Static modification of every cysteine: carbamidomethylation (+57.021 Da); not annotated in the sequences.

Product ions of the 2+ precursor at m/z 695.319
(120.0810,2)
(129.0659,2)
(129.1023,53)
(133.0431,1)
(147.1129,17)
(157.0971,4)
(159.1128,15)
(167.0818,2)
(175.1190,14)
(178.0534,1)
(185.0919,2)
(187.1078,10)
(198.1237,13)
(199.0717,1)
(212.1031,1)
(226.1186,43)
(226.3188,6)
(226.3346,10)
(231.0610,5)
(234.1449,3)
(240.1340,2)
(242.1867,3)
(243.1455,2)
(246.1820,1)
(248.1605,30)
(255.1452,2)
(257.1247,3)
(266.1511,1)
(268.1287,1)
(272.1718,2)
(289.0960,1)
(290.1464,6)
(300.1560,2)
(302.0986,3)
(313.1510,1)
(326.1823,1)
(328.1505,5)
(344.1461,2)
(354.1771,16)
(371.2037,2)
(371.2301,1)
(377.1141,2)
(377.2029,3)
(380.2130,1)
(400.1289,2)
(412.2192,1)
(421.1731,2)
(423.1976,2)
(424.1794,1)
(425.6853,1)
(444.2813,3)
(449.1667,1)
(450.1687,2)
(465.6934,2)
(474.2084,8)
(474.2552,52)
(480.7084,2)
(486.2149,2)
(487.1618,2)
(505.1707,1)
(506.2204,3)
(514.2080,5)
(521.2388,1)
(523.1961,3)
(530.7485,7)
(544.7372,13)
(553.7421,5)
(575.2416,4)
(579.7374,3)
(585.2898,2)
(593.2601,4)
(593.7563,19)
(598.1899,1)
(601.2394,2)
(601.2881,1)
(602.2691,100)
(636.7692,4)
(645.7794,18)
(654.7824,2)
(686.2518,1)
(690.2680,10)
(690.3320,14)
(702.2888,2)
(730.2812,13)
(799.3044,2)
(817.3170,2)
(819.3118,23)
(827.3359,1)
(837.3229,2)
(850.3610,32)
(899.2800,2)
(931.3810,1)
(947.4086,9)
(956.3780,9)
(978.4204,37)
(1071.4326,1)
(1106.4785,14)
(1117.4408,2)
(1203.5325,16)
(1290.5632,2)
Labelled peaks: y1+ = 147.1129, y2+ = 248.1605, y3+ = 377.2029, y4+ = 474.2552, y6+ = 690.3320, y7+ = 850.3610, y7++ = 425.6853, y8+ = 978.4204, y9+ = 1106.4785, y9++ = 553.7421, y10+ = 1203.5325, y10++ = 602.2691, y11+ = 1290.5632, y11++ = 645.7794, b2+ = 187.1078, b4+ = 412.2192, y1-H2O+ = 129.1023, y5-H2O+ = 585.2898, y8-H2O++ = 480.7084, y9-H2O++ = 544.7372, y10-H2O++ = 593.2601, y10-NH3++ = 593.7563, b3-H2O+ = 266.1511, a2+ = 159.1128, SP-CO internal = 157.0971, SP-H2O internal = 167.0818, SP internal = 185.0919, PQ-CO internal = 198.1237, PQ internal = 226.1186, QQ internal = 257.1247, QC internal = 289.0960, SPQ internal = 313.1510, PET internal = 328.1505, PQQ internal = 354.1771, CSE internal = 377.1141, QCSE internal = 505.1707, PQQC internal = 514.2080, PQQCS internal = 601.2394, PQQCSE internal = 730.2812, Imm-C(cam) = 133.0431
Assignment: VSPQQCSEPETK (firm)
Mods: only the fixed ones; Explained intensity: 74%; Bonds covered: 10 of 11; Taxon: Rattus norvegicus; Neutral mass: 1388.623 Da

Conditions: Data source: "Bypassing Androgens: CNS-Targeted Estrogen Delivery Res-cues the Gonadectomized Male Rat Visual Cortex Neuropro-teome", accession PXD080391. Sample source (organism): Rattus norvegicus. Visual cortex homogenized in 8 M urea, reduced, alkylated, trypsin digested, C18 cleanup; nanoLC on PepMap Neo C18 with Orbitrap Exploris 480, positive mode, DDA (90 min gradient) and DIA (60 min, variable 8 m/z windows). Sample conditions: strain: Brown Norway; material: visual cortex; treatment: orchiectomy. The sample was digested using trypsin. Analysis was carried out on Orbitrap Exploris 480.